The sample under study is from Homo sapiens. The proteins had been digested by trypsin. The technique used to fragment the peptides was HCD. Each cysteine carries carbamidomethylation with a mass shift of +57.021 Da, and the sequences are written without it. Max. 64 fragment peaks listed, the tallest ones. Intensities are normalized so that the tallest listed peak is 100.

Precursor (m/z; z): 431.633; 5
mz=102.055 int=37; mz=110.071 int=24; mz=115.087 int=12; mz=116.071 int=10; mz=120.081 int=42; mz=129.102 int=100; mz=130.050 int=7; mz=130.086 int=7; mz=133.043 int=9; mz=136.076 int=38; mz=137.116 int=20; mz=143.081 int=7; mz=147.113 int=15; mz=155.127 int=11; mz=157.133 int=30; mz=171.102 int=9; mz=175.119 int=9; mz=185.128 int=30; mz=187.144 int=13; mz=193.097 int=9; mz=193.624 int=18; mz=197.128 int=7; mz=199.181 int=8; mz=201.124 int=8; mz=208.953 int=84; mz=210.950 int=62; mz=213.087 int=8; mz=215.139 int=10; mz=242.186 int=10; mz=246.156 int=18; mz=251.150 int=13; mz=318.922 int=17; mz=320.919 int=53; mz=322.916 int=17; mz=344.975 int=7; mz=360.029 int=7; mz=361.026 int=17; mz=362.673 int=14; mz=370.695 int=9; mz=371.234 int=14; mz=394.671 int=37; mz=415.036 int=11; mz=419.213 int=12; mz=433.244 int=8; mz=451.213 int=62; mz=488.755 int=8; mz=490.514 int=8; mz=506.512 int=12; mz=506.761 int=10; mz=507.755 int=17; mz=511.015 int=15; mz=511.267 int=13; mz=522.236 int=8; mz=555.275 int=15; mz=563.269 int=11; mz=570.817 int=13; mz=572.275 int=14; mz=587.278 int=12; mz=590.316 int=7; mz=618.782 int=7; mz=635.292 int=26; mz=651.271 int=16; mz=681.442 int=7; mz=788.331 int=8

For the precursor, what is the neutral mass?
Computed: 2153.129 Da. Method: (m/z − 1.00728) × 5.

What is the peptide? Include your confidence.
LAAKKQELEEILHEM[+15.9949]EAR, probability 99%

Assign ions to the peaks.
102.055 = Imm-E, 110.071 = Imm-H, 157.133 = a2, 175.119 = y1, 185.128 = b2, 246.156 = y2, 362.673 = y6-CH4SO²⁺, 394.671 = y6²⁺, 419.213 = y7-CH4SO²⁺, 451.213 = y7²⁺, 507.755 = y8²⁺, 522.236 = y4, 563.269 = y9-H2O²⁺, 570.817 = b10²⁺, 572.275 = y9²⁺, 587.278 = y5-CH4SO, 651.271 = y5, 788.331 = y6

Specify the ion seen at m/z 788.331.
It is y6 at m/z 788.331: the last 6 residues (HEMEAR), charge 1+.